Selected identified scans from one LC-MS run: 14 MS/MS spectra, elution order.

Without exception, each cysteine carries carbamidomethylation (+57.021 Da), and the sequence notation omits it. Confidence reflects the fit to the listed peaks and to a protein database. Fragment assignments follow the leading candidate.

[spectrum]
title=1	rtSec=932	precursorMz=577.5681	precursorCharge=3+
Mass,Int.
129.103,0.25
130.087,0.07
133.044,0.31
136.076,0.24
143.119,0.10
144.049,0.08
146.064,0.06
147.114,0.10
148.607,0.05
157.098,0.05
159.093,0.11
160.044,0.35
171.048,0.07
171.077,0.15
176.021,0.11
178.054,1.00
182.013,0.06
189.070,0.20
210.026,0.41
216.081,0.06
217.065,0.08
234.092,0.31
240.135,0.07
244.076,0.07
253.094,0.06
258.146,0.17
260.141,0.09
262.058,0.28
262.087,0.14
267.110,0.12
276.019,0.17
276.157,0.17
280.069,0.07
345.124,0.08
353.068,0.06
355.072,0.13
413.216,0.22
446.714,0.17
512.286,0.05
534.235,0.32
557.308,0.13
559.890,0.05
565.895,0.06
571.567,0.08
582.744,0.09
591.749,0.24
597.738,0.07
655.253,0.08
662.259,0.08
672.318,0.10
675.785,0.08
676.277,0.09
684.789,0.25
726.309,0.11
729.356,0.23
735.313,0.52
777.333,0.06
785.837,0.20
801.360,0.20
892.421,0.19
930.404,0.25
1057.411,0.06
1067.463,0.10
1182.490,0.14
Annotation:
m/z 147.114: y1
m/z 276.157: y2
m/z 413.216: y3
m/z 512.286: y4
m/z 672.318: y5
m/z 801.360: y6
m/z 930.404: y7
m/z 1067.463: y8
m/z 534.235: y8^2+
m/z 1182.490: y9
m/z 591.749: y9^2+
m/z 684.789: y10^2+
m/z 735.313: y11^2+
m/z 785.837: y12^2+
m/z 262.087: b2
m/z 129.103: y1-H2O
m/z 130.087: y1-NH3
m/z 258.146: y2-H2O
m/z 582.744: y9-H2O^2+
m/z 675.785: y10-H2O^2+
m/z 676.277: y10-NH3^2+
m/z 726.309: y11-H2O^2+
m/z 244.076: b2-H2O
m/z 345.124: b3-H2O
m/z 133.044: a1
m/z 234.092: a2
m/z 571.567: precursor-H2O^3+
m/z 253.094: internal DH
m/z 267.110: internal HE
m/z 159.093: Imm-W
Ranking:
  CTTWDHEECVHEK (confidence 0.99)
PTMs: only the fixed ones
Formula: C71H103N21O26S2
Calculated mass: 1729.6825 Da
Mass error: +0.0 ppm
Bond coverage: 12 of 12
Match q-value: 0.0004

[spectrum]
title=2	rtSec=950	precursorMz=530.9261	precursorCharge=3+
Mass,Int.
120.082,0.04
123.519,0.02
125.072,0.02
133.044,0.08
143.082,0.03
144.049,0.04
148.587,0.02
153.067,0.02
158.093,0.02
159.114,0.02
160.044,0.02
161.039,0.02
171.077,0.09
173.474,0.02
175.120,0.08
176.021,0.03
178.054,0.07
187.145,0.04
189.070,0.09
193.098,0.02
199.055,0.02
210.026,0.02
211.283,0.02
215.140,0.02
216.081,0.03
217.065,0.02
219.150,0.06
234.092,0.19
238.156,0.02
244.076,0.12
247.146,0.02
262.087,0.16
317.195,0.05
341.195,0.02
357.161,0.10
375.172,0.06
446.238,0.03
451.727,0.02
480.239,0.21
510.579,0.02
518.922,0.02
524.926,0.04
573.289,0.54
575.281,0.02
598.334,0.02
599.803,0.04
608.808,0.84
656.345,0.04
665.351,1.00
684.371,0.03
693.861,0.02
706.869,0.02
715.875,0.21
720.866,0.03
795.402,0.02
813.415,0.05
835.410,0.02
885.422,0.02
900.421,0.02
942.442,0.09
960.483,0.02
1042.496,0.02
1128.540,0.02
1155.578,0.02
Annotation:
m/z 175.120: y1
m/z 317.195: y3
m/z 446.238: y4
m/z 575.281: y5
m/z 451.727: y8^2+
m/z 480.239: y9^2+
m/z 573.289: y11^2+
m/z 608.808: y12^2+
m/z 665.351: y13^2+
m/z 715.875: y14^2+
m/z 262.087: b2
m/z 375.172: b3
m/z 158.093: y1-NH3
m/z 885.422: y8-NH3
m/z 942.442: y9-NH3
m/z 1128.540: y11-NH3
m/z 599.803: y12-H2O^2+
m/z 656.345: y13-H2O^2+
m/z 706.869: y14-H2O^2+
m/z 244.076: b2-H2O
m/z 357.161: b3-H2O
m/z 133.044: a1
m/z 234.092: a2
m/z 524.926: precursor-H2O^3+
m/z 143.082: internal AA
m/z 187.145: internal TL-CO
m/z 215.140: internal TL
Ranking:
  CTLASVGGNREEAAR (confidence 0.99)
PTMs: only the fixed ones
Formula: C62H107N23O24S
Calculated mass: 1589.7580 Da
Mass error: -1.0 ppm
Bond coverage: 10 of 14
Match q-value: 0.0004

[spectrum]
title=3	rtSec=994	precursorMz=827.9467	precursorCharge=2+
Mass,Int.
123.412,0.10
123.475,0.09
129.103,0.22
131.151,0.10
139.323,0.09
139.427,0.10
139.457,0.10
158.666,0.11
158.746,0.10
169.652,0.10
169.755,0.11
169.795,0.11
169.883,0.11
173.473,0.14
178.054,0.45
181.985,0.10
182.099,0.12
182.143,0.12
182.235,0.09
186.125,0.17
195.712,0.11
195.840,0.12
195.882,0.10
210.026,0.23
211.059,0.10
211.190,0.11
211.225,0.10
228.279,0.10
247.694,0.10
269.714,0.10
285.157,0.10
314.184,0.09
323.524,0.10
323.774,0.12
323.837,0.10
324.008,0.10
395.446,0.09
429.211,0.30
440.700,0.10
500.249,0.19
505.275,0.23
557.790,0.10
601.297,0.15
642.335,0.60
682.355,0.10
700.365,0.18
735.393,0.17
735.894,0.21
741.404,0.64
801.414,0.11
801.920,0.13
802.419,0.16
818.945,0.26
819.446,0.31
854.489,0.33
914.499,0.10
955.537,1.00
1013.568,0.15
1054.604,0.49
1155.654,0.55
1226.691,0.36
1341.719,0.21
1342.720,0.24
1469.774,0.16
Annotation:
m/z 505.275: y4
m/z 642.335: y5
m/z 741.404: y6
m/z 854.489: y7
m/z 955.537: y8
m/z 1054.604: y9
m/z 1155.654: y10
m/z 1226.691: y11
m/z 1341.719: y12
m/z 1469.774: y14
m/z 735.393: y14^2+
m/z 186.125: b2
m/z 314.184: b4
m/z 429.211: b5
m/z 500.249: b6
m/z 601.297: b7
m/z 700.365: b8
m/z 801.414: b9
m/z 914.499: b10
m/z 1013.568: b11
m/z 682.355: b8-H2O
m/z 818.945: precursor-H2O^2+
m/z 735.894: y14^2+ iso1
m/z 819.446: precursor-H2O^2+ iso1
m/z 1342.720: y12 iso1
Ranking:
  GKGADATVTIVHTQTR (confidence 0.99)
PTMs: none
Formula: C69H119N23O24
Calculated mass: 1653.8798 Da
Mass error: -0.6 ppm
Bond coverage: 10 of 15
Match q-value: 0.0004
Taxon: Kuenenia stuttgartiensis

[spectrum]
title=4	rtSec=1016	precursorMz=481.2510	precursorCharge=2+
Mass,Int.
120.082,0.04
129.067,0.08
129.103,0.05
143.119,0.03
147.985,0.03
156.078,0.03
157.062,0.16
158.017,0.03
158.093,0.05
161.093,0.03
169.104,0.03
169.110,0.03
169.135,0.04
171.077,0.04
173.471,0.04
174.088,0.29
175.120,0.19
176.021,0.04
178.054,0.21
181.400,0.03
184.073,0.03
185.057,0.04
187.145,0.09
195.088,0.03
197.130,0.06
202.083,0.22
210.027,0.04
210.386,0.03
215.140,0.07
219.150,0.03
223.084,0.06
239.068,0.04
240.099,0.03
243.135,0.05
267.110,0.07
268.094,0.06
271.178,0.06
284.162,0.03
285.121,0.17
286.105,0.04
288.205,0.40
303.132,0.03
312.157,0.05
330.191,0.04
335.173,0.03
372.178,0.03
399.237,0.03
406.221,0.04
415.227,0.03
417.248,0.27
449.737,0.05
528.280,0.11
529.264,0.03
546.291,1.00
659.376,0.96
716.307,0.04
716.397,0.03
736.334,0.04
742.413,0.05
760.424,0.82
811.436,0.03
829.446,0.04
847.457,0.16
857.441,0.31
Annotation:
m/z 175.120: y1
m/z 288.205: y2
m/z 417.248: y3
m/z 546.291: y4
m/z 659.376: y5
m/z 330.191: y5^2+
m/z 760.424: y6
m/z 847.457: y7
m/z 202.083: b2
m/z 303.132: b3
m/z 158.093: y1-NH3
m/z 271.178: y2-NH3
m/z 399.237: y3-H2O
m/z 528.280: y4-H2O
m/z 529.264: y4-NH3
m/z 742.413: y6-H2O
m/z 829.446: y7-H2O
m/z 415.227: y7-H2O^2+
m/z 184.073: b2-H2O
m/z 185.057: b2-NH3
m/z 285.121: b3-H2O
m/z 286.105: b3-NH3
m/z 174.088: a2
m/z 187.145: internal TI-CO
m/z 197.130: internal TI-H2O
m/z 215.140: internal TI
m/z 243.135: internal IE
m/z 372.178: internal IEE
Ranking:
  NSTIEELR (confidence 0.99)
PTMs: none
Formula: C39H68N12O16
Calculated mass: 960.4876 Da
Mass error: -0.2 ppm
Bond coverage: 7 of 7
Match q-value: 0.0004
Taxon: Kuenenia stuttgartiensis

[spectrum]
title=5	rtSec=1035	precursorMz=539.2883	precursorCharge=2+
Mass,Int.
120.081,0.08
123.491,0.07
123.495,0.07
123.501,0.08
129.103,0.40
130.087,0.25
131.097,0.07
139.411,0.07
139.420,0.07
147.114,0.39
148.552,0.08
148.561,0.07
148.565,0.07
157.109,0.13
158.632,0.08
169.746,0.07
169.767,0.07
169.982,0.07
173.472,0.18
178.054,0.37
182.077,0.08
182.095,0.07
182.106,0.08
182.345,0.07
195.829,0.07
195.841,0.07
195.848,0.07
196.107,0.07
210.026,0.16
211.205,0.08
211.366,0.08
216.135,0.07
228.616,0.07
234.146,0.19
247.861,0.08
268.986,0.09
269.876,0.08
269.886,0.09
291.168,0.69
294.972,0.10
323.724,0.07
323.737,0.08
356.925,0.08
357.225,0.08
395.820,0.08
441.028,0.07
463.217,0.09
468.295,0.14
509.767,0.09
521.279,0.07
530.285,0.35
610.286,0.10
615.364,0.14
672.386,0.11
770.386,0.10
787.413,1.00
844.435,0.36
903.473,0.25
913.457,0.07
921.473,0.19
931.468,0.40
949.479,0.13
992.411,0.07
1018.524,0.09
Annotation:
m/z 147.114: y1
m/z 234.146: y2
m/z 291.168: y3
m/z 463.217: y5
m/z 610.286: y6
m/z 921.473: y9
m/z 468.295: b4
m/z 615.364: b5
m/z 672.386: b6
m/z 787.413: b7
m/z 844.435: b8
m/z 931.468: b9
m/z 129.103: y1-H2O
m/z 130.087: y1-NH3
m/z 216.135: y2-H2O
m/z 770.386: b7-NH3
m/z 913.457: b9-H2O
m/z 903.473: a9
m/z 530.285: precursor-H2O^2+
m/z 120.081: Imm-F
Ranking:
  RPTIFGDGSK (confidence 0.99)
PTMs: none
Formula: C47H76N14O15
Calculated mass: 1076.5615 Da
Mass error: +0.5 ppm
Bond coverage: 7 of 9
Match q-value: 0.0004
Taxon: Kuenenia stuttgartiensis

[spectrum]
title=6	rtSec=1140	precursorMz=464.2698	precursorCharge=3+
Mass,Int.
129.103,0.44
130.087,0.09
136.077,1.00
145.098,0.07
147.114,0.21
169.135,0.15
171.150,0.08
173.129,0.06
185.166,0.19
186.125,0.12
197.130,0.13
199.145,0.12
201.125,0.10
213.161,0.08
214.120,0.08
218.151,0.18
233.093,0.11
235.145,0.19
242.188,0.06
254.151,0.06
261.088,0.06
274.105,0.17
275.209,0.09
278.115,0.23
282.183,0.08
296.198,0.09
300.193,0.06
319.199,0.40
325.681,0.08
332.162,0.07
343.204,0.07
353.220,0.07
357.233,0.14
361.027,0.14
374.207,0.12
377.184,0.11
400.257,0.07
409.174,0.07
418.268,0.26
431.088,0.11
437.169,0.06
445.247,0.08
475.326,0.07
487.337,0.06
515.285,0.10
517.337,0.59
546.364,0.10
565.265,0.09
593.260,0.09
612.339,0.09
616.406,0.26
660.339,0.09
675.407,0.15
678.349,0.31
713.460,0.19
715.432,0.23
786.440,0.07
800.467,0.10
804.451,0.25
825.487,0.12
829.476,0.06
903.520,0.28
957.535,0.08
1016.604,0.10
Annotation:
m/z 147.114: y1
m/z 218.151: y2
m/z 319.199: y3
m/z 418.268: y4
m/z 517.337: y5
m/z 616.406: y6
m/z 713.460: y7
m/z 357.233: y7^2+
m/z 242.188: b2
m/z 400.257: b4
m/z 515.285: b5
m/z 678.349: b6
m/z 129.103: y1-H2O
m/z 130.087: y1-NH3
m/z 201.125: y2-NH3
m/z 300.193: y6-NH3^2+
m/z 660.339: b6-H2O
m/z 169.135: internal PV-CO
m/z 171.150: internal VV-CO
m/z 197.130: internal PV
m/z 199.145: internal VV
m/z 274.105: internal TGD
m/z 296.198: internal PVV
m/z 437.169: internal TGDY
m/z 136.077: Imm-Y
Ranking:
  LKTGDYPVVVTAK (confidence 0.99)
PTMs: none
Formula: C64H107N15O19
Calculated mass: 1389.7868 Da
Mass error: +0.6 ppm
Bond coverage: 10 of 12
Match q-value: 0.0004
Likely co-fragmented peptide: YNVIVEEATVKK, charge 3, m/z 464.93; its peaks: y2 275.209, b2 278.115, b3 377.184, y4 475.326, y5 546.364, y6 675.407, y7 804.451, y8 903.520, y9 1016.604

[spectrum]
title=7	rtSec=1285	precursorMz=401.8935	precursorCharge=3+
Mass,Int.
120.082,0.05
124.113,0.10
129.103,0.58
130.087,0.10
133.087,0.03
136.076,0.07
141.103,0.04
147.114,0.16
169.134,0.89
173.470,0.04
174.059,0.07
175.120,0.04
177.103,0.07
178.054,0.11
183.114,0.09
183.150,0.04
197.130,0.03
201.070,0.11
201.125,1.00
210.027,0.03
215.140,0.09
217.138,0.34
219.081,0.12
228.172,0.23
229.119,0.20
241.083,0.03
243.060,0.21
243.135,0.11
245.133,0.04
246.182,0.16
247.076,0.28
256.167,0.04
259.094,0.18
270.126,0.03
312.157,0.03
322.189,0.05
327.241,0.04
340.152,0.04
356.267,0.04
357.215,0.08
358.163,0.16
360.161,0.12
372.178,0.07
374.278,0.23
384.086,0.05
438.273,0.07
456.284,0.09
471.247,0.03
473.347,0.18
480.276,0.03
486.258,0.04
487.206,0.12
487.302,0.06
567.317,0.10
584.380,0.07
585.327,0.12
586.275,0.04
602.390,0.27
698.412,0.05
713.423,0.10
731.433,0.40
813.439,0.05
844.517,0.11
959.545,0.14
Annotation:
m/z 147.114: y1
m/z 246.182: y2
m/z 374.278: y3
m/z 473.347: y4
m/z 602.390: y5
m/z 731.433: y6
m/z 844.517: y7
m/z 959.545: y8
m/z 480.276: y8^2+
m/z 245.133: b2
m/z 360.161: b3
m/z 129.103: y1-H2O
m/z 130.087: y1-NH3
m/z 228.172: y2-H2O
m/z 356.267: y3-H2O
m/z 584.380: y5-H2O
m/z 713.423: y6-H2O
m/z 357.215: y6-H2O^2+
m/z 217.138: a2
m/z 327.241: internal VKV
m/z 340.152: internal DLE-H2O
m/z 358.163: internal DLE
m/z 372.178: internal LEE
m/z 456.284: internal EVKV
m/z 471.247: internal LEEV
m/z 486.258: internal EEVK
m/z 487.206: internal DLEE
Ranking:
  LMDLEEVKVK (confidence 0.99)
PTMs: none
Formula: C53H94N12O17S
Calculated mass: 1202.6581 Da
Mass error: +0.5 ppm
Bond coverage: 8 of 9
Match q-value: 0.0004
Taxon: Kuenenia stuttgartiensis

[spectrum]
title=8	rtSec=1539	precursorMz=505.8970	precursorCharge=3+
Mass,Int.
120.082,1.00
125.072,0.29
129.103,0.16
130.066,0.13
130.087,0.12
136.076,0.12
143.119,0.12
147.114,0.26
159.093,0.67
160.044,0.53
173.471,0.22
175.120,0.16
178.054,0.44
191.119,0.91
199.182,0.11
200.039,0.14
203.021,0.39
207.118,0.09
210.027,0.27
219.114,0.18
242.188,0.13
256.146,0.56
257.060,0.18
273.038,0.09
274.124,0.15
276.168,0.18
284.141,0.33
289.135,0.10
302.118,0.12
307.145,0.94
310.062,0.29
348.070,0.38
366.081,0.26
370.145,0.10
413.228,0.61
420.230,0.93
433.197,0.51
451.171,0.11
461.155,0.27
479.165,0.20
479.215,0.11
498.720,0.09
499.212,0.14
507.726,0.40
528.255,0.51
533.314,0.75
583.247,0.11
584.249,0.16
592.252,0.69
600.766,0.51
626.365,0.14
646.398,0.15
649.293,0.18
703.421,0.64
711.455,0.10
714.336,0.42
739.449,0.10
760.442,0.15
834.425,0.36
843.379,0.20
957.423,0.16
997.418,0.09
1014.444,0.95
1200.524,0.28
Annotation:
m/z 175.120: y1
m/z 276.168: y2
m/z 413.228: y3
m/z 207.118: y3^2+
m/z 528.255: y4
m/z 714.336: y5
m/z 843.379: y6
m/z 957.423: y7
m/z 479.215: y7^2+
m/z 1014.444: y8
m/z 507.726: y8^2+
m/z 1200.524: y9
m/z 600.766: y9^2+
m/z 649.293: y10^2+
m/z 433.197: y10^3+
m/z 219.114: b2
m/z 997.418: y8-NH3
m/z 498.720: y8-H2O^2+
m/z 499.212: y8-NH3^2+
m/z 592.252: y9-NH3^2+
m/z 191.119: a2
m/z 256.146: internal PW-CO
m/z 284.141: internal PW
m/z 584.249: internal PWGNE
m/z 120.082: Imm-F
m/z 159.093: Imm-W
Ranking:
  AFPWGNEWDHTR (confidence 0.99)
PTMs: none
Formula: C70H90N20O19
Calculated mass: 1514.6691 Da
Mass error: +0.0 ppm
Bond coverage: 10 of 11
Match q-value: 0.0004

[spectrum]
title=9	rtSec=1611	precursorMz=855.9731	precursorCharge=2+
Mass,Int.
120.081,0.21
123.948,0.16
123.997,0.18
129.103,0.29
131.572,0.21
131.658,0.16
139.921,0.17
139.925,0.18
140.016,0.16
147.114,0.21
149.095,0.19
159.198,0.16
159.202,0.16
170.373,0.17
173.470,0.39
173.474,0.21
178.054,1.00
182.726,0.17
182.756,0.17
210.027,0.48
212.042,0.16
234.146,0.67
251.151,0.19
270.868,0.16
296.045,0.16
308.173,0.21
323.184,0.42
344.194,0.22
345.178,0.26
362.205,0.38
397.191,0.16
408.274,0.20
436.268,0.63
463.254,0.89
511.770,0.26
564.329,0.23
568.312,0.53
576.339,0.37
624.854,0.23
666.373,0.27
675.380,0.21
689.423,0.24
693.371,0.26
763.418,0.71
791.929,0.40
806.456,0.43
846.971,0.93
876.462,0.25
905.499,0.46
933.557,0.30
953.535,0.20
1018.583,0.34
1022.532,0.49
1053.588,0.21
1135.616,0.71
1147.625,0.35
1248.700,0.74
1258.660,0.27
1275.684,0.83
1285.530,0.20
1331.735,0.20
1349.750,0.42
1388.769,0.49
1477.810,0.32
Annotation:
m/z 147.114: y1
m/z 234.146: y2
m/z 362.205: y3
m/z 463.254: y4
m/z 576.339: y5
m/z 689.423: y6
m/z 905.499: y8
m/z 1018.583: y9
m/z 1147.625: y10
m/z 1275.684: y11
m/z 1388.769: y12
m/z 763.418: y13^2+
m/z 791.929: y14^2+
m/z 323.184: b3
m/z 436.268: b4
m/z 564.329: b5
m/z 693.371: b6
m/z 806.456: b7
m/z 1022.532: b9
m/z 511.770: b9^2+
m/z 1135.616: b10
m/z 568.312: b10^2+
m/z 1248.700: b11
m/z 624.854: b11^2+
m/z 1349.750: b12
m/z 675.380: b12^2+
m/z 1477.810: b13
m/z 129.103: y1-H2O
m/z 344.194: y3-H2O
m/z 345.178: y3-NH3
m/z 1258.660: y11-NH3
m/z 876.462: b8-NH3
m/z 1331.735: b12-H2O
m/z 666.373: b12-H2O^2+
m/z 408.274: a4
m/z 846.971: precursor-H2O^2+
m/z 251.151: internal HI
m/z 308.173: internal GHI
Ranking:
  KGHIQEISELLTQSK (confidence 0.99)
PTMs: none
Formula: C74H127N21O25
Calculated mass: 1709.9312 Da
Mass error: +0.3 ppm
Bond coverage: 13 of 14
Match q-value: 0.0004

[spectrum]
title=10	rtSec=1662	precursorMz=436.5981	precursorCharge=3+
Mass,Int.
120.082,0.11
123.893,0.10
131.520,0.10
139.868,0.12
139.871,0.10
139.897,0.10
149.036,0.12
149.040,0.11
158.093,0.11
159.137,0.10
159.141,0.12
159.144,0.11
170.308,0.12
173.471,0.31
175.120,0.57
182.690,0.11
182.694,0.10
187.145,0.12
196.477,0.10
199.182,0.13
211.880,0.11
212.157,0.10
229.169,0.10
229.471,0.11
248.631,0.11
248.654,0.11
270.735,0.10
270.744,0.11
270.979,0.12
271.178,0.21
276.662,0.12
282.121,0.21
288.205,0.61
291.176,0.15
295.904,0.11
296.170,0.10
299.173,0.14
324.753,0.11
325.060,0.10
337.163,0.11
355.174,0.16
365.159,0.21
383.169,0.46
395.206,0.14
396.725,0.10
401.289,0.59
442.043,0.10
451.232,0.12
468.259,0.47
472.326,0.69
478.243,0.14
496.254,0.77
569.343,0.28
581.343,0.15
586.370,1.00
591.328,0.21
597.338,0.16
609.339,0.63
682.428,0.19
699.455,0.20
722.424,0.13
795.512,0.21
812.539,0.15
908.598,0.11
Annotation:
m/z 175.120: y1
m/z 288.205: y2
m/z 401.289: y3
m/z 472.326: y4
m/z 586.370: y5
m/z 699.455: y6
m/z 812.539: y7
m/z 383.169: b4
m/z 496.254: b5
m/z 248.631: b5^2+
m/z 609.339: b6
m/z 722.424: b7
m/z 158.093: y1-NH3
m/z 271.178: y2-NH3
m/z 569.343: y5-NH3
m/z 682.428: y6-NH3
m/z 795.512: y7-NH3
m/z 908.598: y8-NH3
m/z 365.159: b4-H2O
m/z 478.243: b5-H2O
m/z 591.328: b6-H2O
m/z 296.170: b6-H2O^2+
m/z 355.174: a4
m/z 468.259: a5
m/z 581.343: a6
m/z 282.121: internal GSH
m/z 299.173: internal INA
m/z 395.206: internal GSHI
Ranking:
  TGSHILINALIR (confidence 0.99)
PTMs: none
Formula: C58H102N18O16
Calculated mass: 1306.7721 Da
Mass error: +0.3 ppm
Bond coverage: 8 of 11
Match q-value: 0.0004
Taxon: Kuenenia stuttgartiensis

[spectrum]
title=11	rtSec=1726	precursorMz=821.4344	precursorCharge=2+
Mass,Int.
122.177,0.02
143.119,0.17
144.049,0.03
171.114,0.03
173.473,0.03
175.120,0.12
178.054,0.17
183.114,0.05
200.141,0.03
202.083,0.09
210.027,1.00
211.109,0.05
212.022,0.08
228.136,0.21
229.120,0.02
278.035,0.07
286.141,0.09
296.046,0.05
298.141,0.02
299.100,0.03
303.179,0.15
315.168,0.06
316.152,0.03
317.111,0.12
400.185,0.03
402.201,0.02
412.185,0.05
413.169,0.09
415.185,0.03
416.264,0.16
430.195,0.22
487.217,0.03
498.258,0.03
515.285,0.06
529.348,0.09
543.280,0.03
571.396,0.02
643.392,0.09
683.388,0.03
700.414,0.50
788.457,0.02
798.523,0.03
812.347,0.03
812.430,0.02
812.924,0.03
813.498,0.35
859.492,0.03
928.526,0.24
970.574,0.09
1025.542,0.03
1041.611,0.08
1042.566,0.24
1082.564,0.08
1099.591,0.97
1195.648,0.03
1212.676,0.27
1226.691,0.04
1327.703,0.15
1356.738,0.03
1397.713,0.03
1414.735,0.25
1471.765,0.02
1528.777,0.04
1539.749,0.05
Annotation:
m/z 175.120: y1
m/z 303.179: y2
m/z 416.264: y3
m/z 529.348: y4
m/z 643.392: y5
m/z 700.414: y6
m/z 813.498: y7
m/z 928.526: y8
m/z 1042.566: y9
m/z 1099.591: y10
m/z 1212.676: y11
m/z 1327.703: y12
m/z 1414.735: y13
m/z 1528.777: y14
m/z 228.136: b2
m/z 315.168: b3
m/z 430.195: b4
m/z 543.280: b5
m/z 683.388: y6-NH3
m/z 1025.542: y9-NH3
m/z 1082.564: y10-NH3
m/z 1195.648: y11-NH3
m/z 1397.713: y13-NH3
m/z 211.109: b2-NH3
m/z 298.141: b3-NH3
m/z 412.185: b4-H2O
m/z 413.169: b4-NH3
m/z 812.347: b8-NH3
m/z 200.141: a2
m/z 402.201: a4
m/z 515.285: a5
m/z 812.430: precursor-H2O^2+
m/z 812.924: precursor-NH3^2+
m/z 143.119: internal LG-CO
m/z 171.114: internal LG
m/z 202.083: internal NS
m/z 229.120: internal DL
m/z 286.141: internal DLG
m/z 299.100: internal NSD-H2O
m/z 316.152: internal SDL
m/z 317.111: internal NSD
m/z 400.185: internal DLGN
Ranking:
  INSDLGNDLGNLLQR (confidence 0.99)
PTMs: none
Formula: C68H116N22O25
Calculated mass: 1640.8482 Da
Mass error: +3.7 ppm
Bond coverage: 14 of 14
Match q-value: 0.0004
Taxon: Kuenenia stuttgartiensis

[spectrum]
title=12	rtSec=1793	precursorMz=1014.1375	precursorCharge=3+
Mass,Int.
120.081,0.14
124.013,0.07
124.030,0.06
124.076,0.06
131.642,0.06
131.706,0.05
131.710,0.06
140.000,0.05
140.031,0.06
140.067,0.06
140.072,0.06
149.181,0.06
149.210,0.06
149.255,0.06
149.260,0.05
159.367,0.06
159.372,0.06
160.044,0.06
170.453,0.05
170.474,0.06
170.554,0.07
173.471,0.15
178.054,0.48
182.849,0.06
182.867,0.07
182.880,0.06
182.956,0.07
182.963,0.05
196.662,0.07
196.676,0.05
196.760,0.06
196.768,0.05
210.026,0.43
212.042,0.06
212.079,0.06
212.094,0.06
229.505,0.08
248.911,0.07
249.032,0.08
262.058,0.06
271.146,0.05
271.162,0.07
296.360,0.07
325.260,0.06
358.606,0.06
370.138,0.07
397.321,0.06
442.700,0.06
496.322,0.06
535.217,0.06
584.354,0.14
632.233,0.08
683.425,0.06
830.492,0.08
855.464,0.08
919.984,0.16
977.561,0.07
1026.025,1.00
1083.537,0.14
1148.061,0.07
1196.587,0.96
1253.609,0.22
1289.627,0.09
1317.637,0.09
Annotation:
m/z 584.354: y5
m/z 683.425: y6
m/z 830.492: y7
m/z 977.561: y8
m/z 855.464: y14^2+
m/z 919.984: y15^2+
m/z 1026.025: y17^2+
m/z 1083.537: y18^2+
m/z 1148.061: y19^2+
m/z 1196.587: y20^2+
m/z 1253.609: y21^2+
m/z 1317.637: y23^2+
m/z 535.217: b6
m/z 632.233: b7-NH3
m/z 120.081: Imm-F
Ranking:
  GDFSGANPEDPDEYRAENVFFVPQIAR (confidence 0.90)
PTMs: none
Formula: C135H194N36O45
Calculated mass: 3039.3999 Da
Mass error: -3.0 ppm
Bond coverage: 12 of 26
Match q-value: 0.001
Taxon: Kuenenia stuttgartiensis

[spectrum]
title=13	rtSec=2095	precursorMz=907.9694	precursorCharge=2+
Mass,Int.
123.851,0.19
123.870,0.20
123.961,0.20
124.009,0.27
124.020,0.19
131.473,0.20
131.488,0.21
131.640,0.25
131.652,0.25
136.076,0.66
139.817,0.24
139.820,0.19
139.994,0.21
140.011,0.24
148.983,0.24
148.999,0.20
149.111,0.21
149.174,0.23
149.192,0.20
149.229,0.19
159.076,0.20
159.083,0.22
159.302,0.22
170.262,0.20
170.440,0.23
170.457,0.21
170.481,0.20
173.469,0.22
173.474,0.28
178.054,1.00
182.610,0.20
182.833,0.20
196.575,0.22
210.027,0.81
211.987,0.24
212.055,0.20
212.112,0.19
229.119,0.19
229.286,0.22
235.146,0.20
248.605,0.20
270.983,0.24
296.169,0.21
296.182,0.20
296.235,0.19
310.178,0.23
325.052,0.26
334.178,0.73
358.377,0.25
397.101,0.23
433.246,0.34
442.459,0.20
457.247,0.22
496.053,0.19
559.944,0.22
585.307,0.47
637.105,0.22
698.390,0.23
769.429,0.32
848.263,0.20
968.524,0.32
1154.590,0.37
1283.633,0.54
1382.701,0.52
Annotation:
m/z 310.178: y2
m/z 457.247: y3
m/z 585.307: y5
m/z 698.390: y6
m/z 769.429: y7
m/z 968.524: y9
m/z 1154.590: y11
m/z 1283.633: y12
m/z 1382.701: y13
m/z 334.178: b3
m/z 433.246: b4
m/z 136.076: Imm-Y
Ranking:
  GLYVVEDAAQAIGAFYK (confidence 0.99)
PTMs: none
Formula: C85H127N19O25
Calculated mass: 1813.9251 Da
Mass error: -0.4 ppm
Bond coverage: 10 of 16
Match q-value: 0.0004
Taxon: Kuenenia stuttgartiensis

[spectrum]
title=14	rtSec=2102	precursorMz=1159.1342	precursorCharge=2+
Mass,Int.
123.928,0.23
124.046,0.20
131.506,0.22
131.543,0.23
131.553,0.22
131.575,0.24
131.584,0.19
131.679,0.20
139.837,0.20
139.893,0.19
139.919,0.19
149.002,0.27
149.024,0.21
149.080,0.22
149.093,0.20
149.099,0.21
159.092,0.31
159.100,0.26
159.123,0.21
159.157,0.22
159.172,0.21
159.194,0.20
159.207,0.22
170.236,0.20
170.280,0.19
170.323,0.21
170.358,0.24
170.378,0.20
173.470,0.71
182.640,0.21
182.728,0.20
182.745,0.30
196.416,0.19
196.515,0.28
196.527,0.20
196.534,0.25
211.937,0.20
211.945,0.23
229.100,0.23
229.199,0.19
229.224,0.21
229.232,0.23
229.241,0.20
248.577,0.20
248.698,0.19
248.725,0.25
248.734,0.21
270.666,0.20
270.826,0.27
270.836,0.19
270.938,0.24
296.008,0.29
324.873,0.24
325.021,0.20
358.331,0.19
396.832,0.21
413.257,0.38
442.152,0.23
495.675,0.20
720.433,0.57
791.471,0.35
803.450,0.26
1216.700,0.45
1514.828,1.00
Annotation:
m/z 720.433: y6
m/z 791.471: y7
m/z 1216.700: y12
m/z 1514.828: y15
m/z 413.257: b3
m/z 803.450: b6
m/z 159.092: Imm-W
Ranking:
  ILWLNYPNSPTGAVAPLSYLK (confidence 0.90)
PTMs: none
Formula: C111H169N25O29
Calculated mass: 2316.2518 Da
Mass error: +0.9 ppm
Bond coverage: 5 of 20
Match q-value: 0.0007
Taxon: Kuenenia stuttgartiensis

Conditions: Sample from Candidatus Kuenenia stuttgartensis. The sample: run type: fraction series; strain: CSTR1; material: cell extract; extract: size exclusion fraction F18 (0.5 mL); fraction: F18. Protease: trypsin. MS instrument: Orbitrap Fusion | fragmentation: HCD.